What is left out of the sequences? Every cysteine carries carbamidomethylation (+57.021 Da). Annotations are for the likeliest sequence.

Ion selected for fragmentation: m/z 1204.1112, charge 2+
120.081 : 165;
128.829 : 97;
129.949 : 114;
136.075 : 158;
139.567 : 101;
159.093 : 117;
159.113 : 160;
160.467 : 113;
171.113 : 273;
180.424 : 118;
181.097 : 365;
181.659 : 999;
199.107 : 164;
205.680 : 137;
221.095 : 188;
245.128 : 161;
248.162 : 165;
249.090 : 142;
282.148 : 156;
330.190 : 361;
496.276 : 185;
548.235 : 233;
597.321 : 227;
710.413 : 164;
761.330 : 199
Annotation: {"248.162": "y2 +TK", "496.276": "y4 +TF", "597.321": "y5 +T", "710.413": "y6 +L", "249.090": "b2 +M[+15.9949]T", "221.095": "a2", "548.235": "internal PTFSD", "120.081": "imm(F)", "136.075": "imm(Y)"}
Top candidate: M[+15.9949]TPTFSDLAEAQYLLLTTFTK (fairly confident)
Modifications: oxidation on M1; Error: +2.1 ppm; Source protein: Conserved protein (Rv2061c, O86340); Protein positions: 1-21

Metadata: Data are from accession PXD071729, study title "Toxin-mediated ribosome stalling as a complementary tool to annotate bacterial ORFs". The sample derives from Mycobacterium tuberculosis H37Rv. Proteins were proteolysed with trypsin. The instrument was Orbitrap Eclipse.